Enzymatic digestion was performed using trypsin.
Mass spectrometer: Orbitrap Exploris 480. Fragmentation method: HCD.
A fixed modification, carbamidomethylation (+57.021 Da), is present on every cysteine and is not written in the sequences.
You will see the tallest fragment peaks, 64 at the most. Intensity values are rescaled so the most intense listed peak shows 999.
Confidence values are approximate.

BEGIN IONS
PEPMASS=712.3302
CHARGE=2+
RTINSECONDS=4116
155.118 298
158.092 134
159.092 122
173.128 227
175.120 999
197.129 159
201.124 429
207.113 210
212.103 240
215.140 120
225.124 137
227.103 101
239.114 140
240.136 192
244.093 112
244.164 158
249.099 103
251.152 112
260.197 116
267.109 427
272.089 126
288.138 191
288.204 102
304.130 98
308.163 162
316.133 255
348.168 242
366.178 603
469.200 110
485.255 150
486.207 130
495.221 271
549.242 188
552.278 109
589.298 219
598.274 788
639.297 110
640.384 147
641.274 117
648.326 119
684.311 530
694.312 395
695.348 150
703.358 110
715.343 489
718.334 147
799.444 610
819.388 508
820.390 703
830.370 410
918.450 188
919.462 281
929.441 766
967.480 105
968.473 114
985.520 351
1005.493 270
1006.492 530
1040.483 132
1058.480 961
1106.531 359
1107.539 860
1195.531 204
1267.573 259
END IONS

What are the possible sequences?
DIHEVDYFTER
Probability correct: 99%

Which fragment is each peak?
175.120 [y1], 1058.480 [y8], 598.274 [y9 2+], 929.441 [y7], 366.178 [b3], 715.343 [y5], 201.124 [a2], 830.370 [y6], 495.221 [b4], 348.168 [b3-H2O], 1195.531 [y9], 158.092 [y1-NH3], 552.278 [y4]